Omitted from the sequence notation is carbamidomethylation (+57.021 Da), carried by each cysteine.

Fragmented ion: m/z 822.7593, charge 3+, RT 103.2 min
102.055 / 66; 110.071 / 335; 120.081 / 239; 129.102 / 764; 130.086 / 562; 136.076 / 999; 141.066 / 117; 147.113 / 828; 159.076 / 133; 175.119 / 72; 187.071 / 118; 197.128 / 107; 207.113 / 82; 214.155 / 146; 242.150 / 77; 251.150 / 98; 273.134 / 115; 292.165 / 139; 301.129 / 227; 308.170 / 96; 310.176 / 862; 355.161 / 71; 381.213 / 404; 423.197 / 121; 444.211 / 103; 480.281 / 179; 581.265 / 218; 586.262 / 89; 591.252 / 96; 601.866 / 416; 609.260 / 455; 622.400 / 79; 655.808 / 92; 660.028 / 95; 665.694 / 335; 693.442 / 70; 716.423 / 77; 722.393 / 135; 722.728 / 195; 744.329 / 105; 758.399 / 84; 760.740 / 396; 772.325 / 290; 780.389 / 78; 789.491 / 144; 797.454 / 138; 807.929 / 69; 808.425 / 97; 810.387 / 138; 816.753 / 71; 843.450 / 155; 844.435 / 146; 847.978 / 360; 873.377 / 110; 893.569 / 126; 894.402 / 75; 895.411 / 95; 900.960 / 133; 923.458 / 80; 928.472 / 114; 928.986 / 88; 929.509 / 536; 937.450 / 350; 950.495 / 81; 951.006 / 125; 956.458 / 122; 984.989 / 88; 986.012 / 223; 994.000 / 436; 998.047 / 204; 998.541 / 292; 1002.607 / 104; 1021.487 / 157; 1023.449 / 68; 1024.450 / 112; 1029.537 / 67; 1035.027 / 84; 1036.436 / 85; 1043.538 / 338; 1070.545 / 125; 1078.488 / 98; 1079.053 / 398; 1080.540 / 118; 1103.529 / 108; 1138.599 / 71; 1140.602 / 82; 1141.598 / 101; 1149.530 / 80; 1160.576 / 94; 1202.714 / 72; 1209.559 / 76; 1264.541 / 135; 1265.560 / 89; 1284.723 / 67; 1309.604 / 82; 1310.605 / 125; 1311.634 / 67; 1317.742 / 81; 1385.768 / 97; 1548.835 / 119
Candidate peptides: {"GEN[Deamidated]GLHYTYLDTVGRPVIVAYK": "95%"}
Mods: deamidation on N3; Formula: C113H172N28O34; Matched intensity: 70%; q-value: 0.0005; Source protein: Dolichyl-diphosphooligosaccharide--protein glycosyltransferase subunit 1 (DPMN_005286, A0A9D4MRV9); Measured neutral mass: 2465.256 Da
Peak annotations: 102.055 = E immonium, 110.071 = H immonium, 129.102 = y1-H2O+, 130.086 = y1-NH3+, 136.076 = Y immonium, 147.113 = y1+, 159.076 = a2+, 187.071 = b2+, 197.128 = PV internal, 251.150 = LH internal, 273.134 = HY-CO internal, 292.165 = y2-H2O+, 301.129 = HY internal, 308.170 = GLH internal, 310.176 = y2+, 381.213 = y3+, 423.197 = N[Deamidated]GLH internal, 480.281 = y4+, 581.265 = a6+, 591.252 = b6-H2O+, 601.866 = y11++, 609.260 = b6+, 722.393 = y19+++, 722.728 = y19+++ M+1, 744.329 = a7+, 760.740 = y20+++, 772.325 = b7+, 789.491 = y7+, 797.454 = y14++, 816.753 = precursor-H2O+++, 847.978 = y15++, 873.377 = b8+, 929.509 = y16++, 937.450 = b17++, 984.989 = b18-H2O++, 994.000 = b18++, 998.047 = y17++, 998.541 = y17++ M+1, 1002.607 = y9+, 1035.027 = b19-NH3++, 1036.436 = b9+, 1043.538 = b19++, 1070.545 = b20-NH3++, 1079.053 = b20++, 1140.602 = y20++, 1149.530 = b10+, 1160.576 = b21++, 1202.714 = y11+, 1264.541 = b11+, 1317.742 = y12+

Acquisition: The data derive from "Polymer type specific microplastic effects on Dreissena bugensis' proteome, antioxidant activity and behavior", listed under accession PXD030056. The sample comes from Dreissena rostriformis bugensis. Recorded for this sample: material: digestive gland. The enzyme used for digestion was trypsin. The experiment used Q Exactive HF-X as its mass spectrometer.